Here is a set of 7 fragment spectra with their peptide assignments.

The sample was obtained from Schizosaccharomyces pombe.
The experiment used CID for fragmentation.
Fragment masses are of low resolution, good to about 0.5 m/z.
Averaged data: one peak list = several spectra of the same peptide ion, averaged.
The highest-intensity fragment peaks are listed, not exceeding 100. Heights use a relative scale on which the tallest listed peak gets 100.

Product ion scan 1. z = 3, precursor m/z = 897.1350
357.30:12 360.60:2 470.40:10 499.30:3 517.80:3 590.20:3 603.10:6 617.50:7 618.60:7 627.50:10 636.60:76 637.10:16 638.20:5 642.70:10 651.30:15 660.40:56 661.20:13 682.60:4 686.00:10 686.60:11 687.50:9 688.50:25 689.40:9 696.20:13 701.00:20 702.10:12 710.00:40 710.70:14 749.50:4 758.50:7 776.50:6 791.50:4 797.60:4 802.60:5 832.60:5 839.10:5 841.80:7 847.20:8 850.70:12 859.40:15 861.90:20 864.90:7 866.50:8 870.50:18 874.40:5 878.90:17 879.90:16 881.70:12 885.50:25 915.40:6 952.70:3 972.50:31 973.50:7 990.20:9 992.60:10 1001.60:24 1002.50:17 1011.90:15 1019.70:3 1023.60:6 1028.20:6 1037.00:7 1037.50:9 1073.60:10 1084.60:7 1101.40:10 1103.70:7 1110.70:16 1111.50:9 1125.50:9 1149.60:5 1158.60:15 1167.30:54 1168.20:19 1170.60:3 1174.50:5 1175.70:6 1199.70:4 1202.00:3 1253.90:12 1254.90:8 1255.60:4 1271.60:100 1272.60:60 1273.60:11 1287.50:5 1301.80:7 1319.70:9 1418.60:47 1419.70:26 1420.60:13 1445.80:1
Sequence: PAYHSSFLSLTDVPTTGNIAM[+15.9949]LPLK, 0.99
Matched peaks: 357.30 -> y3+, 470.40 -> y4+, 617.50 -> y5+, 688.50 -> y6+, 915.40 -> y8+, 972.50 -> y9+, 1073.60 -> y10+, 1174.50 -> y11+, 1271.60 -> y12+, 636.60 -> y12++, 686.00 -> y13++, 1319.70 -> b12+, 660.40 -> b12++, 1418.60 -> b13+, 710.00 -> b13++, 758.50 -> b14++, 859.40 -> b16++, 1001.60 -> b19++, 1037.50 -> b20++, 1110.70 -> b21++, 1167.30 -> b22++, 627.50 -> y12-H2O++, 651.30 -> b12-H2O++, 701.00 -> b13-H2O++, 878.90 -> b17-H2O++, 992.60 -> b19-H2O++, 850.70 -> y16++ or b16-H2O++, 689.40 -> y6+ 13C, 973.50 -> y9+ 13C, 1272.60 -> y12+ 13C, 1419.70 -> b13+ 13C

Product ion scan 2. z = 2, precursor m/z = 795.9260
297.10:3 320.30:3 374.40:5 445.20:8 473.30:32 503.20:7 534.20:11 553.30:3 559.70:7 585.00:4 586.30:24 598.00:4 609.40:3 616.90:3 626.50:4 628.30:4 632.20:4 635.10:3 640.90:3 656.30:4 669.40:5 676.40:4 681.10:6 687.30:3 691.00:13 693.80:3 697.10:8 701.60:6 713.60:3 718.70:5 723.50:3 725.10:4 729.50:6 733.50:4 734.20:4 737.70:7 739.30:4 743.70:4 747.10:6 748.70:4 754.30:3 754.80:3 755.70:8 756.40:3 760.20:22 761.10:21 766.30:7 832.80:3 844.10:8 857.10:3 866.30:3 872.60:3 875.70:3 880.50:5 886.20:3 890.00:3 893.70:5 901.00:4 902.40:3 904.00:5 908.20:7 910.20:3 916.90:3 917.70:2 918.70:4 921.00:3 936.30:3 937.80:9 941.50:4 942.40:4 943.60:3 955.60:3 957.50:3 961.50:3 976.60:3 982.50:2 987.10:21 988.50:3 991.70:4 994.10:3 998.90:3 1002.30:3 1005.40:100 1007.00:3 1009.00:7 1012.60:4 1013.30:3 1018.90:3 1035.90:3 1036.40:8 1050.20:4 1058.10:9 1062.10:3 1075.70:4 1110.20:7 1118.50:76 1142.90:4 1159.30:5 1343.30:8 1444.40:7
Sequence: Q[-17.0265]VYVLPM[+15.9949]ETVLATK, 0.99
Matched peaks: 632.20 -> y6+, 908.20 -> y8+, 1005.40 -> y9+, 1118.50 -> y10+, 691.00 -> y12++, 473.30 -> b4+, 586.30 -> b5+, 1159.30 -> b10+, 1343.30 -> b12+

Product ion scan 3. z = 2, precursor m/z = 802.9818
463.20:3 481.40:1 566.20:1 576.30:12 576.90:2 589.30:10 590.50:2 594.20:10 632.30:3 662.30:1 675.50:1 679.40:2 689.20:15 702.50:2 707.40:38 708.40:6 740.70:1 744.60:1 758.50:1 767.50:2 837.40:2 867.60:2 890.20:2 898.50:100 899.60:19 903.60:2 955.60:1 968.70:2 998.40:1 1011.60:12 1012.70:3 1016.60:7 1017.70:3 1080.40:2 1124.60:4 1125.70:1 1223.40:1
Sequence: SFFVLIPVIPGIFR, 0.90
Matched peaks: 589.30 -> y5+, 898.50 -> y8+, 1011.60 -> y9+, 1124.60 -> y10+, 594.20 -> b5+, 707.40 -> b6+, 903.60 -> b8+, 1016.60 -> b9+, 463.20 -> b4-H2O+, 576.30 -> b5-H2O+, 679.40 -> a6+, 708.40 -> b6+ 13C, 899.60 -> y8+ 13C, 1012.70 -> y9+ 13C, 1017.70 -> b9+ 13C, 1125.70 -> y10+ 13C

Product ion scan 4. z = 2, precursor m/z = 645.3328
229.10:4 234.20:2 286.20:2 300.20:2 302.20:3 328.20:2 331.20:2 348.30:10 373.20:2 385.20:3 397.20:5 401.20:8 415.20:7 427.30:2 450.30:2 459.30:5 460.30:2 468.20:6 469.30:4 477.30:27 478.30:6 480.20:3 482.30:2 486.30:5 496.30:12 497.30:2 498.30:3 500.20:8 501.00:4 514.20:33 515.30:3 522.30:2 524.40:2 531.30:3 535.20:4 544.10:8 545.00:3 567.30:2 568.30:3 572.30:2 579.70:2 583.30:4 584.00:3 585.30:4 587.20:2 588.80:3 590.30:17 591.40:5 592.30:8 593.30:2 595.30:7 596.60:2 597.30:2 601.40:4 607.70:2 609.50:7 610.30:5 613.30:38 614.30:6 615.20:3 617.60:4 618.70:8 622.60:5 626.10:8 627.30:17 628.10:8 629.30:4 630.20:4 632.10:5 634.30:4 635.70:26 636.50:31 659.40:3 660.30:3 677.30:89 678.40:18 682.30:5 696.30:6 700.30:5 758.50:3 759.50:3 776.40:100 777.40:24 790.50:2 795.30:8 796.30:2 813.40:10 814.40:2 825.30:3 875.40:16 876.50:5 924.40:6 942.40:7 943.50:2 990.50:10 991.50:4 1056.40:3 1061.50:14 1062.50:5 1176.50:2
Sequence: LDADVVSIENSK, 0.99
Matched peaks: 234.20 -> y2+, 348.30 -> y3+, 477.30 -> y4+, 590.30 -> y5+, 677.30 -> y6+, 776.40 -> y7+, 875.40 -> y8+, 990.50 -> y9+, 1061.50 -> y10+, 1176.50 -> y11+, 229.10 -> b2+, 300.20 -> b3+, 415.20 -> b4+, 514.20 -> b5+, 613.30 -> b6+, 700.30 -> b7+, 813.40 -> b8+, 942.40 -> b9+, 459.30 -> y4-H2O+, 572.30 -> y5-H2O+, 659.40 -> y6-H2O+, 660.30 -> y6-NH3+, 397.20 -> b4-H2O+, 496.30 -> b5-H2O+, 595.30 -> b6-H2O+, 682.30 -> b7-H2O+, 795.30 -> b8-H2O+, 924.40 -> b9-H2O+, 486.30 -> a5+, 585.30 -> a6+, 636.50 -> parent-H2O++, 460.30 -> y4-H2O+ 13C, 478.30 -> y4+ 13C, 497.30 -> b5-H2O+ 13C, 515.30 -> b5+ 13C, 591.40 -> y5+ 13C, 614.30 -> b6+ 13C, 678.40 -> y6+ 13C, 777.40 -> y7+ 13C, 796.30 -> b8-H2O+ 13C, 814.40 -> b8+ 13C, 876.50 -> y8+ 13C, 943.50 -> b9+ 13C, 991.50 -> y9+ 13C, 1062.50 -> y10+ 13C

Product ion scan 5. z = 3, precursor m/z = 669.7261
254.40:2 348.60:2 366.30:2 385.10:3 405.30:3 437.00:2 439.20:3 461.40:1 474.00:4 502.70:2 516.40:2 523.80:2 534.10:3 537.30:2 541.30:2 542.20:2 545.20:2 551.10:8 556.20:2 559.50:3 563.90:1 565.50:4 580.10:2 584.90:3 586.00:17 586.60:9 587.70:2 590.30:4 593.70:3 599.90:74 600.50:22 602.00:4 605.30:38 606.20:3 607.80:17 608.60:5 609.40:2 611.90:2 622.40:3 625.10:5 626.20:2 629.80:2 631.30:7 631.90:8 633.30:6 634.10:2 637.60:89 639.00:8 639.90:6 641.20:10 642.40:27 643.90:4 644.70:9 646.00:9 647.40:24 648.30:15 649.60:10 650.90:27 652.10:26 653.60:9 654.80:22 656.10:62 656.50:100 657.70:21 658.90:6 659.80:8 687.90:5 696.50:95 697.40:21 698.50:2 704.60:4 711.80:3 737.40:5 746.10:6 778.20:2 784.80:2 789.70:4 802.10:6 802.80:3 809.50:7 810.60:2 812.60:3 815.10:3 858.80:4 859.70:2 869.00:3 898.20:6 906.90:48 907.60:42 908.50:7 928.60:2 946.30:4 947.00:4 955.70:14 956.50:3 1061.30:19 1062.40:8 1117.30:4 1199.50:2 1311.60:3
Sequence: PPPLEVISIDHLPTLLPR, 0.99
Matched peaks: 385.10 -> y3+, 696.50 -> y6+, 687.90 -> y12++, 737.40 -> y13++, 906.90 -> y16++, 605.30 -> y16+++, 955.70 -> y17++, 637.60 -> y17+++, 534.10 -> b5+, 633.30 -> b6+, 599.90 -> b11++, 1311.60 -> b12+, 656.50 -> b12++, 647.40 -> b12-H2O++, 1061.30 -> y9+ or b10+, 697.40 -> y6+ 13C

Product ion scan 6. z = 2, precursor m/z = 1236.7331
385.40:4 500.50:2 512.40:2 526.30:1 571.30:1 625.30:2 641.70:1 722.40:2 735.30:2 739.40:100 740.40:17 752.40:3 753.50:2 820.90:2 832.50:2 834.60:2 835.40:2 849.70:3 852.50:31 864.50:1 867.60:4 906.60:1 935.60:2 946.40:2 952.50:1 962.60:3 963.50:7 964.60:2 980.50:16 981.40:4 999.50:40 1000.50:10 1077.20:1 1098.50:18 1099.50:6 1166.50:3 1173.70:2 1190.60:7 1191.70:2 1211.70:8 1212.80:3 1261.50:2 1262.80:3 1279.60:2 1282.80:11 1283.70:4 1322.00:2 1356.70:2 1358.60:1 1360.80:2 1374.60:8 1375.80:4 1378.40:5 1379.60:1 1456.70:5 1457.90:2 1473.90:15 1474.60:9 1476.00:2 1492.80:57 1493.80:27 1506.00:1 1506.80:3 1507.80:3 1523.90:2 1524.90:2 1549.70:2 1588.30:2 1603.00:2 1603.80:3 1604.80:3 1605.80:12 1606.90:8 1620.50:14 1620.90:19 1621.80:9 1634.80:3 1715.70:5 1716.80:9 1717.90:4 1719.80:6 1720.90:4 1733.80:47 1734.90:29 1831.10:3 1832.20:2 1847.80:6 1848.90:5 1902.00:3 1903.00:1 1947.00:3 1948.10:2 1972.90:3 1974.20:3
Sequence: LDIALVQNLPIALVFLPAADIPR, 0.99
Matched peaks: 571.30 -> y5+, 739.40 -> y7+, 852.50 -> y8+, 999.50 -> y9+, 1098.50 -> y10+, 1211.70 -> y11+, 1282.80 -> y12+, 1492.80 -> y14+, 1605.80 -> y15+, 1719.80 -> y16+, 1947.00 -> y18+, 867.60 -> b8+, 980.50 -> b9+, 1190.60 -> b11+, 1261.50 -> b12+, 1374.60 -> b13+, 1473.90 -> b14+, 1620.90 -> b15+, 1733.80 -> b16+, 1831.10 -> b17+, 1902.00 -> b18+, 835.40 -> y8-NH3+, 962.60 -> b9-H2O+, 963.50 -> b9-NH3+, 1356.70 -> b13-H2O+, 1456.70 -> b14-NH3+, 1603.80 -> b15-NH3+, 1716.80 -> b16-NH3+, 740.40 -> y7+ 13C, 964.60 -> b9-NH3+ 13C, 1000.50 -> y9+ 13C, 1099.50 -> y10+ 13C, 1191.70 -> b11+ 13C, 1212.80 -> y11+ 13C, 1283.70 -> y12+ 13C, 1493.80 -> y14+ 13C, 1604.80 -> b15-NH3+ 13C, 1606.90 -> y15+ 13C, 1621.80 -> b15+ 13C, 1717.90 -> b16-NH3+ 13C, 1720.90 -> y16+ 13C, 1734.90 -> b16+ 13C, 1832.20 -> b17+ 13C, 1903.00 -> b18+ 13C, 1948.10 -> y18+ 13C

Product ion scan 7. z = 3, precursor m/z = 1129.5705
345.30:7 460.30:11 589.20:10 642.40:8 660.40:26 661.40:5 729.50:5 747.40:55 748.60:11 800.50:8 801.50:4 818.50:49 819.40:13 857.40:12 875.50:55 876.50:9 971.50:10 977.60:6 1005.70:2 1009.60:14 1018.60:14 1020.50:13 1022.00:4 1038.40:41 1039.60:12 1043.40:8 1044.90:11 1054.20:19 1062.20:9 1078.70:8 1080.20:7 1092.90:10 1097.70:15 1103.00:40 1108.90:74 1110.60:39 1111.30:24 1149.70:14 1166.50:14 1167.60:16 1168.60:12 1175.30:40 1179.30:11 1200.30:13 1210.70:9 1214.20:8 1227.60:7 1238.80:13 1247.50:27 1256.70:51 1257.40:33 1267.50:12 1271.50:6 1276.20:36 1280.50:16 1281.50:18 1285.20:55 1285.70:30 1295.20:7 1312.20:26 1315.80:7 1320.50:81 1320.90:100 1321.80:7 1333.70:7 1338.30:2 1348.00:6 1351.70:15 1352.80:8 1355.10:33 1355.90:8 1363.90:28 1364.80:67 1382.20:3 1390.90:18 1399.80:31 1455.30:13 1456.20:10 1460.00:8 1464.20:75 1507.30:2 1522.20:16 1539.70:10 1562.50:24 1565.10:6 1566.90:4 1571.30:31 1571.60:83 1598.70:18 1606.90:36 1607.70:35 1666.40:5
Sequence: LLGVHM[+15.9949]IGPM[+15.9949]AGELIGEATLALEYGASAEDVAR, 0.90
Matched peaks: 345.30 -> y3+, 460.30 -> y4+, 589.20 -> y5+, 660.40 -> y6+, 747.40 -> y7+, 818.50 -> y8+, 875.50 -> y9+, 1038.40 -> y10+, 1167.60 -> y11+, 1280.50 -> y12+, 1351.70 -> y13+, 1565.10 -> b15+, 1018.60 -> b20++, 1054.20 -> b21++, 1110.60 -> b22++, 1175.30 -> b23++, 1256.70 -> b24++, 1285.20 -> b25++, 1320.90 -> b26++, 1399.80 -> b28++, 1464.20 -> b29++, 1522.20 -> b30++, 1571.60 -> b31++, 1606.90 -> b32++, 642.40 -> y6-H2O+, 729.50 -> y7-H2O+, 800.50 -> y8-H2O+, 857.40 -> y9-H2O+, 1020.50 -> y10-H2O+, 1333.70 -> y13-H2O+, 1295.20 -> y26-H2O++, 1009.60 -> b20-H2O++, 1390.90 -> b28-H2O++, 1455.30 -> b29-H2O++, 1562.50 -> b31-H2O++, 661.40 -> y6+ 13C, 748.60 -> y7+ 13C, 819.40 -> y8+ 13C, 876.50 -> y9+ 13C, 1039.60 -> y10+ 13C, 1168.60 -> y11+ 13C, 1352.80 -> y13+ 13C